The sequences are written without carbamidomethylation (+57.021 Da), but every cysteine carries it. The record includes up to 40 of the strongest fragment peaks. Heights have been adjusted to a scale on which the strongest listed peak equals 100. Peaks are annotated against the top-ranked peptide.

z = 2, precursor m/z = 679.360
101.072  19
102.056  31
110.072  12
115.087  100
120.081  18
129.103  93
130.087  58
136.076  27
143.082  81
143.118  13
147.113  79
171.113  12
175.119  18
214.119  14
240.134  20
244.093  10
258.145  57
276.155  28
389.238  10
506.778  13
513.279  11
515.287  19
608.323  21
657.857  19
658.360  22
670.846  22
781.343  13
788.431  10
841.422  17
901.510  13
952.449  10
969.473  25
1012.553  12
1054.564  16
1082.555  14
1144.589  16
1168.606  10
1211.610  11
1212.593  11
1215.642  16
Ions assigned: 147.11 y1 +K, 276.16 y2 +E, 389.24 y3 +L, 788.43 y6 +RDQ, 901.51 y7 +L, 515.29 y8^2+ +Q, 1144.59 y9 +D, 1215.64 y10 +A, 608.32 y10^2+, 143.08 b1 +[+43.0058]-V, 214.12 b2 +A, 841.42 b7, 969.47 b8 +Q, 1082.56 b9 +L, 1211.61 b10 +E, 129.10 y1-H2O, 130.09 y1-NH3, 258.15 y2-H2O, 1012.55 y8-NH3, 506.78 y8-NH3^2+, 952.45 b8-NH3, 115.09 a1, 1054.56 a9, 670.85 prec-NH3^2+, 244.09 internal-DQ, 513.28 internal-DQLR, 101.07 immonium Q, 102.06 immonium E
Proposed sequence: [+43.0058]-VADQLRDQLEK (prob. 99%)
Modified residues: carbamylation on the N-terminus
Elemental formula: C56H96N18O21
Intensity explained: 81%
Stretches of unproven order: R6-D7

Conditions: Sampled organism(s): Homo sapiens. Sample conditions: material: lung tissue; clinical group: lung squamous cell carcinoma tumor; method: label-free LC-MS/MS, Q Exactive, basic reversed-phase fractionation; fraction: bRPLC fraction 11. The proteins underwent trypsin digestion. Fragmentation technique: HCD.